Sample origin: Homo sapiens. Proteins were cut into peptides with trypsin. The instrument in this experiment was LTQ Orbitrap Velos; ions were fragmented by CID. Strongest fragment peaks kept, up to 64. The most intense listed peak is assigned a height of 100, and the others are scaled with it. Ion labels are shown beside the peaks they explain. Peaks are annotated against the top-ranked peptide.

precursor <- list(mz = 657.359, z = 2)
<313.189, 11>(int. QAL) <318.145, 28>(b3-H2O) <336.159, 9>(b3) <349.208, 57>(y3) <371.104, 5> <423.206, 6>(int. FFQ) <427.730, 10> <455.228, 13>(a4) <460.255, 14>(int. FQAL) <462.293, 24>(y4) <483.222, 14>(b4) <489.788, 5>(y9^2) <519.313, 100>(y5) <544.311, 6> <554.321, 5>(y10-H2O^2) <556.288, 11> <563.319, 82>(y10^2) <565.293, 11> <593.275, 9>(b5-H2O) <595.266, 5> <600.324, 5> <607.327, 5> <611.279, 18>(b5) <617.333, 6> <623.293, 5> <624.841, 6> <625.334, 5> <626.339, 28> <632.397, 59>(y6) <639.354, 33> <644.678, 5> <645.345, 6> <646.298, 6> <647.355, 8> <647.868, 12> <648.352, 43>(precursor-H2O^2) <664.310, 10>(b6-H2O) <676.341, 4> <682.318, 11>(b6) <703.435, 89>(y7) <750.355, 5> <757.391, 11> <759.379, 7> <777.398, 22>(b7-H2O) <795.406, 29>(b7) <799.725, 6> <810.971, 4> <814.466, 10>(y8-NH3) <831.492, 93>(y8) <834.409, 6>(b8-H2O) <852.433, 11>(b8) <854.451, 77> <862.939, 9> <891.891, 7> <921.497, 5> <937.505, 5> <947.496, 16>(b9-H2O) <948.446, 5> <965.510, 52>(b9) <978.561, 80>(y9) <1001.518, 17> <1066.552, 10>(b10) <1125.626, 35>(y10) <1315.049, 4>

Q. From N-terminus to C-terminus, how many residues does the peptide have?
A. It has 12 residues.

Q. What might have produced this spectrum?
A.
1. TSFFQALGITTK (confidence 99%)

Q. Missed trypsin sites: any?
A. No site was missed.